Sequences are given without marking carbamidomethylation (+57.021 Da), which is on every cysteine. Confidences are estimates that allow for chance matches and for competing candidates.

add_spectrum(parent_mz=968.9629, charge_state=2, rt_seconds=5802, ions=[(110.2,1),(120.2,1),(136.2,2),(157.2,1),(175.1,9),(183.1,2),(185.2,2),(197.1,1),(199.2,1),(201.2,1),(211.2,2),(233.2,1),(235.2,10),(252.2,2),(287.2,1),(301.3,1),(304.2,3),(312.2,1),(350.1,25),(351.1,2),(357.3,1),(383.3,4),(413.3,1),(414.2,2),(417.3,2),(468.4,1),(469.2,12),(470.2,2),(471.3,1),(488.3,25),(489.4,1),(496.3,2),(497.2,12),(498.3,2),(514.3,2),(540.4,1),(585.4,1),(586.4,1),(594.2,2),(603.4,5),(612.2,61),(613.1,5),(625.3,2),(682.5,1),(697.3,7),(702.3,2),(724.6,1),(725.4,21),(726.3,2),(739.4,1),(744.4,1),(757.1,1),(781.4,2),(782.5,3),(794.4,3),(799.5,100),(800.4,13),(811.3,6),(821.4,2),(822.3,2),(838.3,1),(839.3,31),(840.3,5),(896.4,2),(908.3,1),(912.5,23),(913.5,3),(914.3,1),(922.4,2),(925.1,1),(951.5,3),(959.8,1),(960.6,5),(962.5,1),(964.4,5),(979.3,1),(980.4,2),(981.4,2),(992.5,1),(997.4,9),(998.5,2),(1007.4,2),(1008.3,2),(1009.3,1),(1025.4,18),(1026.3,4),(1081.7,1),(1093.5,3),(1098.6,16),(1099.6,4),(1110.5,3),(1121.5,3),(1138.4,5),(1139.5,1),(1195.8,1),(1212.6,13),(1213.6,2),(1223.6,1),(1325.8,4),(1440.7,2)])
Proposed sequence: GVAAGMSQHMRMWRYR - 0.80
Precursor neutral mass: 1935.911 Da
Peak annotations:
175.1,y_1
1098.6,y_7
702.3,b_8
839.3,b_9
794.4,y_5-NH3
782.5,y_11-H2O 2+
469.2,b_6-H2O
821.4,b_9-H2O
470.2,b_6-H2O 13C
840.3,b_9 13C
1099.6,y_7 13C

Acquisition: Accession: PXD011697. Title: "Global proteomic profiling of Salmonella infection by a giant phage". Conditions of this sample: organism: Salmonella enterica serovar Typhimurium; material: cells; medium: M9CA medium with glucose. Protein cleavage by trypsin. The instrument used was Orbitrap Fusion Lumos. Low-resolution MS/MS; allow 0.5 m/z on fragment masses.